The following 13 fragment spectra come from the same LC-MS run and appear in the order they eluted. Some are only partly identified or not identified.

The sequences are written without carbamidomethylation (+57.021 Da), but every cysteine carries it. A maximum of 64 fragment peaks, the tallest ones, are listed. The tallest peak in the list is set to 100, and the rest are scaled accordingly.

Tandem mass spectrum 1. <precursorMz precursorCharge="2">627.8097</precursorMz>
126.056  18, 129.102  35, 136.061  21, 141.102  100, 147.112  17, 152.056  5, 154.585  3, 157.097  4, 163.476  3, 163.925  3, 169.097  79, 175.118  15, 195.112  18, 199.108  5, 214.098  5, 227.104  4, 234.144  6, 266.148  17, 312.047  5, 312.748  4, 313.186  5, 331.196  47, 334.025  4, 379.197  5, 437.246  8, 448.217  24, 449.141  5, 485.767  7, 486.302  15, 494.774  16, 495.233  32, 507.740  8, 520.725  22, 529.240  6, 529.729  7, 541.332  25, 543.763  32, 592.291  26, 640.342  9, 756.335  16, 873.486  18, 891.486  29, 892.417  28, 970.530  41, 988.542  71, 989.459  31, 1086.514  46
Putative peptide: APPPPSS(ph)PLPSK
Confidence: fair, 75%
Alternatives: APPPPS(ph)SPLPSK [speculative, 25%]
The doubt is over which residue is modified.
Source protein: Ubiquitin-associated protein 2-like (UBAP2L, Q14157)
Peak identities (top candidate): y(1)-H2O at 129.10, a(2) at 141.10, y(1) at 147.11, b(2) at 169.10, internal-PP at 195.11, y(2) at 234.14, b(3) at 266.15, y(3)-H2O at 313.19, y(3) at 331.20, internal-PPPS at 379.20, internal-PPSS(ph) at 449.14, y(10)-H3PO4(2+) at 494.77, y(9)(2+) at 495.23, y(5) at 541.33, y(10)(2+) at 543.76, y(11)(2+) at 592.29, y(9)-H3PO4 at 891.49, y(8) at 892.42, y(10)-H3PO4 at 988.54, y(9) at 989.46, y(10) at 1086.51

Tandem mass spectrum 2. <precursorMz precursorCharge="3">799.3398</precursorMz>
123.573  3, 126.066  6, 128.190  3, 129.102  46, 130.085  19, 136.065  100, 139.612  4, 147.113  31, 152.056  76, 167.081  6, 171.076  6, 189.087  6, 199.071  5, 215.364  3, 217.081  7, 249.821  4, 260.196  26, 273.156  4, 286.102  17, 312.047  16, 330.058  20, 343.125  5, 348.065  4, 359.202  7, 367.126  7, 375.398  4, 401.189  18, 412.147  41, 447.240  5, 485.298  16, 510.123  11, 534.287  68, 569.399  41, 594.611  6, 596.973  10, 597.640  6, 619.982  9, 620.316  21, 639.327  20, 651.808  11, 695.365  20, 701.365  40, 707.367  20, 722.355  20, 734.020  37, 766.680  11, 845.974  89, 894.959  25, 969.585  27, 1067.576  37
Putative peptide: SES(ph)GS(ph)PSAGGHSKPPHS(ph)PLVLK
Confidence: fair, 70%
Alternatives: S(ph)ESGS(ph)PSAGGHSKPPHS(ph)PLVLK [speculative, 20%]
The doubt is over which residue is modified.
Source protein: Myc proto-oncogene protein (MYC, P01106)
Peak identities (top candidate): y(1)-H2O at 129.10, y(1)-NH3 at 130.09, y(1) at 147.11, a(2) at 189.09, b(2)-H2O at 199.07, b(2) at 217.08, y(2) at 260.20, b(3)-H3PO4 at 286.10, b(4)-H3PO4 at 343.13, y(9)-H3PO4(2+) at 485.30, b(5)-H3PO4 at 510.12, y(9)(2+) at 534.29, y(5) at 569.40, y(12)-H2O(2+) at 701.37, parent-H3PO4(3+) at 766.68, y(17)-H3PO4(2+) at 845.97, y(17)(2+) at 894.96, y(9)-H3PO4 at 969.59

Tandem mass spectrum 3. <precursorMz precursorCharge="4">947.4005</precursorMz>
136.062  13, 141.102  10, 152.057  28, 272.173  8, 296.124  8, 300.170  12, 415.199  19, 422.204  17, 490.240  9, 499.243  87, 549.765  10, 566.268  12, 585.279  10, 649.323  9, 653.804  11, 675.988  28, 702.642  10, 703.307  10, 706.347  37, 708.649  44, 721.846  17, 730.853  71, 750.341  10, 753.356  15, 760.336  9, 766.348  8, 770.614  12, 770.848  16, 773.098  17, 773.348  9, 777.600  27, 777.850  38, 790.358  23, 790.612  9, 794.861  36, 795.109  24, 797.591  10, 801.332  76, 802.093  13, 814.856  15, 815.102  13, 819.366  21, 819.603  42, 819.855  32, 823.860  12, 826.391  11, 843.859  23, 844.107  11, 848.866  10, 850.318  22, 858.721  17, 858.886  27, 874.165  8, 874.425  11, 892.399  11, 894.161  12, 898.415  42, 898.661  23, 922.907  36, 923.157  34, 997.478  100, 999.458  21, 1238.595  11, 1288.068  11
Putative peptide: IWDPTPSHT(ph)PAGAAT(ph)PGRGDT(ph)PGHATPGHGGATSSAR
Confidence: speculative, 15%
Alternatives: IWDPT(ph)PSHT(ph)PAGAATPGRGDT(ph)PGHATPGHGGATSSAR [speculative, 10%]; IWDPT(ph)PSHTPAGAAT(ph)PGRGDT(ph)PGHATPGHGGATSSAR [speculative, 10%]; IWDPT(ph)PSHT(ph)PAGAAT(ph)PGRGDTPGHATPGHGGATSSAR [speculative, 10%]
The doubt is over which residue is modified.
Peak identities (top candidate): a(2) at 272.17, b(2) at 300.17, b(3) at 415.20, y(9)(2+) at 422.20, y(11)-H2O(2+) at 490.24, y(11)(2+) at 499.24, y(12)(2+) at 549.77, y(13)(2+) at 585.28, y(7) at 649.32, y(14)(2+) at 653.80, y(8) at 706.35, y(22)(3+) at 708.65, y(16)-H2O(2+) at 721.85, y(16)(2+) at 730.85, y(9)-NH3 at 826.39, parent-H3PO4(4+) at 922.91, parent-H3PO4(4+) iso1 at 923.16, y(11) at 997.48

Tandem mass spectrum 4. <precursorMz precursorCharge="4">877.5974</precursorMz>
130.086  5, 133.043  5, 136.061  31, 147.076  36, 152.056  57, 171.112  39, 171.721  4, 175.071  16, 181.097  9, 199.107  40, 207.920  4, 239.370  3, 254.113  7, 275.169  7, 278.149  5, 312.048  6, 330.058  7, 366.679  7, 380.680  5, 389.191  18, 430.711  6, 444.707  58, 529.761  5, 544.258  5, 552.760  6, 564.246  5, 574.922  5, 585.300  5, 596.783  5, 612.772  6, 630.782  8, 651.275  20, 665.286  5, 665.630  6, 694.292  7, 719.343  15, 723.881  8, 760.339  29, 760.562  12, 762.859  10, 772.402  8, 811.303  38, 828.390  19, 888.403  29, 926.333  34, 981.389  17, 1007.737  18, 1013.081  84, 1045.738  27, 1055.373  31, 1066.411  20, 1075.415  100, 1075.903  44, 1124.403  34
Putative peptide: SSPTPPHGYAHQPALMHSES(ph)MEEDCSCEGAK
Confidence: tentative, 50%
Alternatives: SSPTPPHGYAHQPALMHS(ph)ESMEEDCSCEGAK [speculative, 35%]
The doubt is over which residue is modified.
Source protein: Serine/threonine-protein kinase SIK3 (SIK3, Q9Y2K2)
Peak identities (top candidate): y(1)-NH3 at 130.09, C(cam) immonium at 133.04, a(2) at 147.08, b(2) at 175.07, b(3)-H2O at 254.11, y(3) at 275.17, internal-PPHG at 389.19, y(5) at 564.25, b(12)(2+) at 630.78, y(6) at 651.28, b(15)-NH3(2+) at 762.86, y(7) at 811.30, b(16)-NH3(2+) at 828.39, y(8) at 926.33, y(27)(3+) at 1045.74, y(9) at 1055.37, y(19)-H3PO4(2+) at 1075.42, y(19)(2+) at 1124.40

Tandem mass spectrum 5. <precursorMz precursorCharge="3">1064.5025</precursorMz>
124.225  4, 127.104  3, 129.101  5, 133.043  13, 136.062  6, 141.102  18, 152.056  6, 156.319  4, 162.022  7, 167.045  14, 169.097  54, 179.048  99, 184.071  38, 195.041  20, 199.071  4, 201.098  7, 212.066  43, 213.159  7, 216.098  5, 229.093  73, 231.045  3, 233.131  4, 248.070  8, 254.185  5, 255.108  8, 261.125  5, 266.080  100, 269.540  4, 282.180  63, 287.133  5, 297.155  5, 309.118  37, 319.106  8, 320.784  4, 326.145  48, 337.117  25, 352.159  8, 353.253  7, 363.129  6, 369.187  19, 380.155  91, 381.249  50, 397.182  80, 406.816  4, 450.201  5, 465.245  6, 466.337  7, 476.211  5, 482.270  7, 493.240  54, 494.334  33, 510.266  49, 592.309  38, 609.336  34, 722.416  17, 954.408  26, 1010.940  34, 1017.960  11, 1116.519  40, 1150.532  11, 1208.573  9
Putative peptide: NNPAIVIIGNNGQIHYDHQNDGASQALASC
Confidence: good, 90%
Alternatives: none in contention
Backbone bonds with an ion: 10 of 29 | Source protein: Protein ERGIC-53 (LMAN1, P49257)
Peak identities: C(cam) immonium at 133.04, internal-PA-CO at 141.10, internal-PA at 169.10, y(1) at 179.05, a(2) at 201.10, b(2)-NH3 at 212.07, internal-IV at 213.16, internal-SQ at 216.10, b(2) at 229.09, y(2)-H2O at 248.07, y(2) at 266.08, internal-PAI at 282.18, internal-ASQ at 287.13, b(3)-NH3 at 309.12, y(3)-H2O at 319.11, b(3) at 326.15, y(3) at 337.12, a(4) at 369.19, b(4)-NH3 at 380.16, internal-PAIV at 381.25, b(4) at 397.18, y(4) at 450.20, a(5) at 482.27, b(5)-NH3 at 493.24, internal-PAIVI at 494.33, b(5) at 510.27, b(6)-NH3 at 592.31, b(6) at 609.34, b(7) at 722.42

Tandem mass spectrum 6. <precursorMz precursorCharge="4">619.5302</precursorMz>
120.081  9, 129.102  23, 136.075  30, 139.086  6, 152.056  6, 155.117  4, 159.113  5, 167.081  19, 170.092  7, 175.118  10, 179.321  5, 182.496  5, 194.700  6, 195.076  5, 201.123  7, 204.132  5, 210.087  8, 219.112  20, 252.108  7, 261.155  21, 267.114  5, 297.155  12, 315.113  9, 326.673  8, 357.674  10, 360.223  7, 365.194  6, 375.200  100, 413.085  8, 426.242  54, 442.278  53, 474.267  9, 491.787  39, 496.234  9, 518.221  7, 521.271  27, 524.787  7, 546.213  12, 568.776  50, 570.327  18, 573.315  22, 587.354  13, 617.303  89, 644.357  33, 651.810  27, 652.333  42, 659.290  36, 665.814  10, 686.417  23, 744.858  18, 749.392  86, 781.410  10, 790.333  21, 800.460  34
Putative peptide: YMNHIMVSVS(ph)PPEEHAMPIGR
Confidence: good, 95%
Alternatives: none in contention
Backbone bonds with an ion: 10 of 20 | Source protein: Transcription factor ETV6 (ETV6, P41212)
Peak identities: Y immonium at 136.08, y(1) at 175.12, a(2) at 267.11, internal-NHI at 365.19, y(4) at 442.28, internal-MNHI at 496.23, b(4) at 546.21, y(10)(2+) at 568.78, y(5) at 573.32, y(11)(2+) at 617.30, y(6) at 644.36, y(12)-H3PO4(2+) at 651.81, b(5) at 659.29, y(14)-H3PO4(2+) at 744.86, y(7) at 781.41, b(6) at 790.33

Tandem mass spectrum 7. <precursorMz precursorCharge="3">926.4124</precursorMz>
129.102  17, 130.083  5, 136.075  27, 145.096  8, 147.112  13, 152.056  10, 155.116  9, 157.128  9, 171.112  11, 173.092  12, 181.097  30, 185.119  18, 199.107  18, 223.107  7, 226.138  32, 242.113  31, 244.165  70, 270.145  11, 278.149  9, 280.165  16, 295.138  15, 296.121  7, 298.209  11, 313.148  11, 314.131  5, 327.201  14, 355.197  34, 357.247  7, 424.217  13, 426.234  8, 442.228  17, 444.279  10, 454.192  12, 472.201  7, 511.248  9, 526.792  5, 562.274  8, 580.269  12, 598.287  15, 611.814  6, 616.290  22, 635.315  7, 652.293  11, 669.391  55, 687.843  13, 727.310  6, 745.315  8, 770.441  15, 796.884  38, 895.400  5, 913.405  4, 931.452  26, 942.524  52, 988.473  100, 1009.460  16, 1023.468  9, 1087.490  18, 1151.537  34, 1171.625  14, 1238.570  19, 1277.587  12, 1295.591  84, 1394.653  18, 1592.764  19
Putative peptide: TASISSSPSEGTPTVGS(ph)YGCTPQ(deam)SLPK
Confidence: good, 90%
Alternatives: none in contention
Backbone bonds with an ion: 8 of 26 | Source protein: La-related protein 1 (LARP1, Q6PKG0)
Peak identities: y(1)-H2O at 129.10, Y immonium at 136.08, a(2) at 145.10, y(1) at 147.11, b(2) at 173.09, b(3)-H2O at 242.11, y(2) at 244.17, internal-PSE-H2O at 296.12, internal-PSE at 314.13, b(4)-H2O at 355.20, y(3) at 357.25, b(5)-H2O at 442.23, y(4) at 444.28, internal-PSEGT at 472.20, b(7)-H2O at 616.29, y(8) at 931.45, y(9) at 988.47, y(20)-H3PO4(2+) at 1023.47, b(12)-H2O at 1087.49, y(10) at 1151.54, y(12)-H3PO4 at 1277.59

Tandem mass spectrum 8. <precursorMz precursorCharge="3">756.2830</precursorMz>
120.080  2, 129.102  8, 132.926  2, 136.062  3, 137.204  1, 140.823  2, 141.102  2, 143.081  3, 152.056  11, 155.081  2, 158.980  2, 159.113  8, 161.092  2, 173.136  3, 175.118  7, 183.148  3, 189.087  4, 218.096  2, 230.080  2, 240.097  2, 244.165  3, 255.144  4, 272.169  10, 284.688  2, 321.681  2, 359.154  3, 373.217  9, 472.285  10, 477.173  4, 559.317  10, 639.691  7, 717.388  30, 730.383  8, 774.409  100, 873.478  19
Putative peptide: TSS(ph)TCS(ph)NES(ph)LSVGGTSVTPR
Confidence: speculative, 25%
Alternatives: TSS(ph)TCSNES(ph)LS(ph)VGGTSVTPR [speculative, 15%]; TSST(ph)CS(ph)NES(ph)LSVGGTSVTPR [speculative, 10%]; TSS(ph)TCS(ph)NESLS(ph)VGGTSVTPR [speculative, 10%]
The doubt is over which residue is modified.
Peak identities (top candidate): a(2) at 161.09, y(1) at 175.12, b(2) at 189.09, y(2)-NH3 at 255.14, y(2) at 272.17, y(6)-H2O(2+) at 321.68, b(4)-H3PO4 at 359.15, y(3) at 373.22, y(4) at 472.29, y(5) at 559.32, y(7) at 717.39, y(8) at 774.41, y(9) at 873.48

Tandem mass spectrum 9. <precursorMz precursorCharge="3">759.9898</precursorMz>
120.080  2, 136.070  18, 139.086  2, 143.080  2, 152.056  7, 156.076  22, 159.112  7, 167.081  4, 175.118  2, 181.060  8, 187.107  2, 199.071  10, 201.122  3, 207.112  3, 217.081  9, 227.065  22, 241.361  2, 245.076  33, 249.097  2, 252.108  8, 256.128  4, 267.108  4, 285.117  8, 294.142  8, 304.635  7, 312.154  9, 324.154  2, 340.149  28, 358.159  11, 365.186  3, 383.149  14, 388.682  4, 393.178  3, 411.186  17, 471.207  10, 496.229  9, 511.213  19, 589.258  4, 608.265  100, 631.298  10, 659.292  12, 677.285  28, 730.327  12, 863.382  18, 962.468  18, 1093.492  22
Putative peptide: EDLAYMNHIMVSVS(ph)PPEEH
Confidence: good, 95%
Alternatives: none in contention
Backbone bonds with an ion: 7 of 18 | Source protein: Transcription factor ETV6 (ETV6, P41212)
Peak identities: y(1) at 156.08, internal-VS-CO at 159.11, internal-VS at 187.11, a(2) at 217.08, b(2)-H2O at 227.07, b(2) at 245.08, internal-NH at 252.11, y(2)-H2O at 267.11, y(2) at 285.12, y(5)(2+) at 304.64, internal-PPE at 324.15, b(3)-H2O at 340.15, b(3) at 358.16, internal-MNH at 383.15, y(7)-H3PO4(2+) at 388.68, b(4)-H2O at 411.19, internal-MNHI at 496.23, y(4) at 511.21, y(5) at 608.27, b(11)(2+) at 659.29, y(6)-H3PO4 at 677.29, y(8)-H3PO4 at 863.38, y(10)-H3PO4 at 1093.49

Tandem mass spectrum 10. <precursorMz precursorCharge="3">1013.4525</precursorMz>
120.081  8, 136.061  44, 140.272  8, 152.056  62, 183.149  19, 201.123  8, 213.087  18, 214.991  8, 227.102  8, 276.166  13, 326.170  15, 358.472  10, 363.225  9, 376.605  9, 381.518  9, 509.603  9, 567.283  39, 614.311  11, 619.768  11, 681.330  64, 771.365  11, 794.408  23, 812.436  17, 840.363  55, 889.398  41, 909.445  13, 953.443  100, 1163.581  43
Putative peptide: SFHGPENAIPIPDLSEGNSS(ph)DINYQTR
Confidence: speculative, 35%
Alternatives: SFHGPENAIPIPDLS(ph)EGNSSDINYQTR [speculative, 30%]; SFHGPENAIPIPDLSEGNS(ph)SDINYQTR [speculative, 25%]
The doubt is over which residue is modified.
Source protein: Tyrosine-protein phosphatase non-receptor type 12 (PTPN12, Q05209)
Peak identities (top candidate): F immonium at 120.08, internal-LS at 201.12, internal-PD at 213.09, internal-PE at 227.10, y(2) at 276.17, internal-IPD at 326.17, y(4) at 567.28, y(5) at 681.33, y(6) at 794.41, b(8) at 840.36, y(16)-H3PO4(2+) at 889.40, y(7) at 909.45, b(9) at 953.44, b(11) at 1163.58

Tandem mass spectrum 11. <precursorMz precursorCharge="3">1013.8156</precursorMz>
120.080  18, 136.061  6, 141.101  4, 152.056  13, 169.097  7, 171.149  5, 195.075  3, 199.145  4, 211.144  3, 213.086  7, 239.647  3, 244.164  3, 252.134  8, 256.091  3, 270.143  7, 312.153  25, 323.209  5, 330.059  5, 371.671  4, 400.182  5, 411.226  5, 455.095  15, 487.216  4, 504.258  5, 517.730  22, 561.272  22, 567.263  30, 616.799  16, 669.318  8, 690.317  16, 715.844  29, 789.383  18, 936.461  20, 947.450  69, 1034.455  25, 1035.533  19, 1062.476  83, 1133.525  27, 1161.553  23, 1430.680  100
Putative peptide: SPSQSS(ph)LPAVVVETFPATVN(deam)GTVEGGSGAGR
Confidence: good, 90%
Alternatives: none in contention
Backbone bonds with an ion: 12 of 30 | Source protein: Isoform BIN1-10-13 of Myc box-dependent-interacting protein 1 (BIN1, O00499-9)
Peak identities: F immonium at 120.08, internal-PA-CO at 141.10, internal-PA at 169.10, internal-VV-CO at 171.15, internal-VV at 199.15, internal-LP at 211.14, internal-PAT-H2O at 252.13, internal-PAT at 270.14, b(4) at 400.18, b(5) at 487.22, y(6) at 504.26, y(7) at 561.27, b(7)-H3PO4 at 669.32, y(8) at 690.32, y(16)(2+) at 715.84, y(9) at 789.38, b(10)-H3PO4 at 936.46, y(11) at 947.45, b(10) at 1034.46, b(11)-H3PO4 at 1035.53, y(12) at 1062.48, b(11) at 1133.53, y(13) at 1161.55, y(16) at 1430.68

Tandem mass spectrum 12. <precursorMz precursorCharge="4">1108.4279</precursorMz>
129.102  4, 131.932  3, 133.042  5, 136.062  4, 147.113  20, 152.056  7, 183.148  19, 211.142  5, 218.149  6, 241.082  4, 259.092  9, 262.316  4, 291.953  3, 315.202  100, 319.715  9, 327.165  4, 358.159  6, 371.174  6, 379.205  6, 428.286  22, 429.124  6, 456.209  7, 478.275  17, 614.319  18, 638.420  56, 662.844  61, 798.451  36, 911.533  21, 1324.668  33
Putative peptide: HQIVTM(ox)S(ph)NDVS(ph)EEES(ph)EEEEEDSDEEEVELCPILPAK
Confidence: speculative, 15%
Alternatives: HQIVTM(ox)S(ph)NDVS(ph)EEESEEEEEDS(ph)DEEEVELCPILPAK [speculative, 15%]; HQIVTM(ox)S(ph)NDVSEEES(ph)EEEEEDS(ph)DEEEVELCPILPAK [speculative, 15%]; HQIVTM(ox)SNDVS(ph)EEES(ph)EEEEEDS(ph)DEEEVELCPILPAK [speculative, 10%]
The doubt is over which residue is modified.
Peak identities (top candidate): y(1)-H2O at 129.10, C(cam) immonium at 133.04, y(1) at 147.11, internal-PI-CO at 183.15, internal-PI at 211.14, y(2) at 218.15, internal-EE-H2O at 241.08, internal-EE at 259.09, y(3) at 315.20, y(6)(2+) at 319.72, internal-EEV at 358.16, internal-LCP at 371.17, b(3) at 379.21, y(4) at 428.29, b(4) at 478.28, y(6) at 638.42, y(7) at 798.45, y(8) at 911.53

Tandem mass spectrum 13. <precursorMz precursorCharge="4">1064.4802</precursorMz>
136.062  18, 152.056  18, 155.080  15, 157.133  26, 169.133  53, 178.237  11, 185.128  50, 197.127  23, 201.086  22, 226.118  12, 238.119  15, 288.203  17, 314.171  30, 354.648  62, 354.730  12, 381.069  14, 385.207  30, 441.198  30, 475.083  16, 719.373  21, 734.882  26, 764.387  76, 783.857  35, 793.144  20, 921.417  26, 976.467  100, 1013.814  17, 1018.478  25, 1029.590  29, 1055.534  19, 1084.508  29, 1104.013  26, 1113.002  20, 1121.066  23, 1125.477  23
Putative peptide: LAEAPS(ph)PAPTPS(ph)PTPVEDLGPQTSTSPGRLS(ph)PDFAEELR
Confidence: speculative, 30%
Alternatives: LAEAPS(ph)PAPTPSPT(ph)PVEDLGPQTSTSPGRLS(ph)PDFAEELR [speculative, 15%]; LAEAPS(ph)PAPT(ph)PSPTPVEDLGPQTSTSPGRLS(ph)PDFAEELR [speculative, 15%]; LAEAPSPAPTPS(ph)PT(ph)PVEDLGPQTSTSPGRLS(ph)PDFAEELR [speculative, 5%]
The doubt is over which residue is modified.
Peak identities (top candidate): internal-GP at 155.08, a(2) at 157.13, internal-PV-CO at 169.13, b(2) at 185.13, internal-PV at 197.13, internal-AE at 201.09, internal-PQ at 226.12, y(2) at 288.20, b(3) at 314.17, b(4) at 385.21, internal-PVED at 441.20, b(8)-H3PO4 at 719.37, y(13)-H3PO4(2+) at 734.88, y(6) at 764.39, y(13)(2+) at 783.86, y(16)(2+) at 921.42, y(8) at 976.47, y(19)(2+) at 1084.51, y(20)-H2O(2+) at 1104.01, y(20)(2+) at 1113.00, y(9)-H2O at 1125.48

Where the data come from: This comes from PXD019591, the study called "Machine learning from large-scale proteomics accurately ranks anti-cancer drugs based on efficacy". Sample organism: Homo sapiens. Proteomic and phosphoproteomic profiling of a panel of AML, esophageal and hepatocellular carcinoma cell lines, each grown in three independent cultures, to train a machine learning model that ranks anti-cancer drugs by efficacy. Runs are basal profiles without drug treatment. Conditions of this sample: material: cancer cell line. Proteolysis was carried out with trypsin. Acquisition was done on Q Exactive Plus.